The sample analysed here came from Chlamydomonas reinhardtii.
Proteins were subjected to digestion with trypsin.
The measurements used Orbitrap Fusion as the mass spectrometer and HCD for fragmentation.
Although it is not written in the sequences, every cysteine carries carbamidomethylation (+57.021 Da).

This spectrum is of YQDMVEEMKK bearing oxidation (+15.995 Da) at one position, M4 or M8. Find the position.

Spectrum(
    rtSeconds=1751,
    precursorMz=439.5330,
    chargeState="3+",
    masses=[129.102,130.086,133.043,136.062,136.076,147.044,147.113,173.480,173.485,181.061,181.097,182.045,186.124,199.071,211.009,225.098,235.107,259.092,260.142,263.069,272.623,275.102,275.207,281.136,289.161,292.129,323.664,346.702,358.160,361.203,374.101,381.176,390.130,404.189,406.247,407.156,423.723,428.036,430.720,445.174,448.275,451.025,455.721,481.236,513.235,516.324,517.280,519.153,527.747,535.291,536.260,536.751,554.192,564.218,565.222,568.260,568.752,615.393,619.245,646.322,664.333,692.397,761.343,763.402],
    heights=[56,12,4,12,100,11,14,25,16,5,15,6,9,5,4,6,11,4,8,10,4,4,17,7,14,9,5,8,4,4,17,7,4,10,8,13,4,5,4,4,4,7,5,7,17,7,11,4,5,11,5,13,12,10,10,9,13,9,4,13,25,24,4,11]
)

M4 fits y4 at 535.291, b4 at 554.192 and y5 at 664.333; the alternative, M8, fails to. The site turns out to be M4: YQDM(+15.99)VEEMKK.

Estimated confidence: high, 99%
Matched peaks: 147.113: y1; 275.207: y2; 406.247: y3; 535.291: y4; 664.333: y5; 763.402: y6; 455.721: y7^2; 513.235: y8^2; 292.129: b2; 407.156: b3; 554.192: b4; 129.102: y1-H2O; 130.086: y1-NH3; 517.280: y4-H2O; 646.322: y5-H2O; 323.664: y5-H2O^2; 423.723: y7-CH4SO^2; 481.236: y8-CH4SO^2; 568.260: y9-H2O^2; 568.752: y9-NH3^2; 275.102: b2-NH3; 390.130: b3-NH3; 259.092: EE internal; 260.142: MK internal; 263.069: DM(+15.99) internal; 358.160: VEE internal; 136.076: imm Y